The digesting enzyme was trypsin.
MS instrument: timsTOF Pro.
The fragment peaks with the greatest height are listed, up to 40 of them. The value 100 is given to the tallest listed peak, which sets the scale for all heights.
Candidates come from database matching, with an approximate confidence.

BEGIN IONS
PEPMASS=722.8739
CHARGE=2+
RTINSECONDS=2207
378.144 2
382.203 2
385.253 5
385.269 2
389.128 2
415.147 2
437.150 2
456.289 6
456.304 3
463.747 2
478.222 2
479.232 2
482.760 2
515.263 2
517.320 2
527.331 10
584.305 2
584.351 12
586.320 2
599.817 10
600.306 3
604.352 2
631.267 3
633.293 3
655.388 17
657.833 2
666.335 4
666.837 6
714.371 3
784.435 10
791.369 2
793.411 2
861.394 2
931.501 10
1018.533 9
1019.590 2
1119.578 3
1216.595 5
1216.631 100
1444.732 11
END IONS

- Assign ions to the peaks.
  385.253 → y3
456.289 → y4
527.331 → y5
584.351 → y6
599.817 → y12-H2O++
600.306 → y12-NH3++
655.388 → y7
666.335 → y13++
666.837 → y13++ M+1
714.371 → prec-NH3++
784.435 → y8
861.394 → b8
931.501 → y9
1018.533 → y10
1119.578 → y11
1216.631 → y12

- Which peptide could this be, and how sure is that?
  IDPTSFEAGAAPLR - 0.99

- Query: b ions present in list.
  b8.

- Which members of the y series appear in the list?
  y3, y4, y5, y6, y7, y8, y9, y10, y11, y12 and y13.